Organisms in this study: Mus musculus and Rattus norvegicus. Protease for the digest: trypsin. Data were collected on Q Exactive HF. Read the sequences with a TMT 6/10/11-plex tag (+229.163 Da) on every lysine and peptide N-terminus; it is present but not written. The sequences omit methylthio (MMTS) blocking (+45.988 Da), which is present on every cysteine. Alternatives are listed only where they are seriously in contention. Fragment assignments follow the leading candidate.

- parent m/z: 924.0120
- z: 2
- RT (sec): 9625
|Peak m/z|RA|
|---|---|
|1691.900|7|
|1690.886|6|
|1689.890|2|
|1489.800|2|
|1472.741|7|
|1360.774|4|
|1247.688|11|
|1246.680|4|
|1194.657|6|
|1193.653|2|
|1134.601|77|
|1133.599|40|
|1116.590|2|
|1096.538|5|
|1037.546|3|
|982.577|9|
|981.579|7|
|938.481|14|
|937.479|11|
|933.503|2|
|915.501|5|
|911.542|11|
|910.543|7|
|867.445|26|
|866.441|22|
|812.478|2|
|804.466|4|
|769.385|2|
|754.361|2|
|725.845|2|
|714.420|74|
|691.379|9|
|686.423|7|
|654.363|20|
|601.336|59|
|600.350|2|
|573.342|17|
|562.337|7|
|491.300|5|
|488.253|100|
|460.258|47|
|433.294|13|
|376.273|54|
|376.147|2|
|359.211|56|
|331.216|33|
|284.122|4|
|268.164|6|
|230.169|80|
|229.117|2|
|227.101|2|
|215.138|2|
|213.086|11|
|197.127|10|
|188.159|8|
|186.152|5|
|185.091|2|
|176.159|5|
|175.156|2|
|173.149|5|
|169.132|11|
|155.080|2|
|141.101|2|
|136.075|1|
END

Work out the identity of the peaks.
376.273: y1 +K; 491.300: y2 +D; 654.363: y3 +Y; 769.385: y4 +D; 866.441: y5 +P; 937.479: y6 +A; 1133.599: y8 +PV; 1246.680: y9 +I; 359.211: b1 +E; 488.253: b2 +E; 601.336: b3 +I; 714.420: b4 +I; 910.543: b6 +PV; 981.579: b7 +A; 1193.653: b9 +PD; 331.216: a1; 460.258: a2; 573.342: a3; 686.423: a4; 915.501: parent-NH3++; 169.132: int(PV-CO); 185.091: int(PD-CO); 197.127: int(PV); 213.086: int(PD); 268.164: int(PVA); 284.122: int(APD); 376.147: int(PDY); 136.075: imm Y; 230.169: cleaved tag

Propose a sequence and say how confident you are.
EEIIPVAPDYDK
Reliability: very high, 99%